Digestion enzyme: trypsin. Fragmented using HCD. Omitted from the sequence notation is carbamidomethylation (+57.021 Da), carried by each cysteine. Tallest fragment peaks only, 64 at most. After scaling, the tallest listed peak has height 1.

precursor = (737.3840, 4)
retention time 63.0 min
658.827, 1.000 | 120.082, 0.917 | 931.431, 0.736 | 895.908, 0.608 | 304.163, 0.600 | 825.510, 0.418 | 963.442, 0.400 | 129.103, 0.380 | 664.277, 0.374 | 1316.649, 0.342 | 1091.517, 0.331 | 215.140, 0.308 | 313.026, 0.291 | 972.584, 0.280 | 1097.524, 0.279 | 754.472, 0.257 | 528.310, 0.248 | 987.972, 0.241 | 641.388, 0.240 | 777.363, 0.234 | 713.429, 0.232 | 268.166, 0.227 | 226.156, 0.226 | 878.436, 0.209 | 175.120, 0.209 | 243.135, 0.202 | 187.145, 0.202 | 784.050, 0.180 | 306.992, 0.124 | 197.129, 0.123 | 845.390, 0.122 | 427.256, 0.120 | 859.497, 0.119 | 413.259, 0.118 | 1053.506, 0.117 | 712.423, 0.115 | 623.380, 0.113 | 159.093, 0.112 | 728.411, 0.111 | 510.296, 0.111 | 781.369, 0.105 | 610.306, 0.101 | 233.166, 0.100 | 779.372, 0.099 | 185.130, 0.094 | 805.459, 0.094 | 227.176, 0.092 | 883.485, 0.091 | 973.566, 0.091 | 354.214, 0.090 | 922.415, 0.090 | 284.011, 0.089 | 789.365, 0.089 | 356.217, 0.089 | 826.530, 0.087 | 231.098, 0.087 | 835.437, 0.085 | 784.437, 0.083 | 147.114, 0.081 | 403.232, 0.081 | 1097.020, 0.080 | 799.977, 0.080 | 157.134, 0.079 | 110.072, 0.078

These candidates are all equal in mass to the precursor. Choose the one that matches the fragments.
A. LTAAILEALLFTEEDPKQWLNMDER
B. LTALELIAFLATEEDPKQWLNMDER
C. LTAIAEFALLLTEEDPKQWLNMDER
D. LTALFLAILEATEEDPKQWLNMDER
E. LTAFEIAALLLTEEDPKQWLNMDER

LTALELIAFLATEEDPKQWLNMDER, listed as B.

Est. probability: 99%
Marked peaks: [(120.082, "immonium F"), (157.134, "AL-CO internal"), (159.093, "immonium W"), (175.120, "y1"), (185.130, "AL internal"), (187.145, "a2"), (197.129, "b2-H2O"), (215.140, "b2"), (226.156, "PK internal"), (227.176, "LI internal"), (231.098, "TE internal"), (243.135, "LE internal"), (268.166, "b3-H2O"), (304.163, "y2"), (354.214, "PKQ internal"), (356.217, "LEL internal"), (427.256, "ALEL internal"), (510.296, "b5-H2O"), (528.310, "b5"), (610.306, "y9++"), (623.380, "b6-H2O"), (641.388, "b6"), (658.827, "y10++"), (664.277, "y5"), (754.472, "b7"), (777.363, "y6"), (825.510, "b8"), (845.390, "y13++"), (895.908, "y14++"), (922.415, "y15-H2O++"), (931.431, "y15++"), (963.442, "y7"), (972.584, "b9"), (987.972, "y16++"), (1091.517, "y8"), (1097.020, "y18++"), (1316.649, "y10")]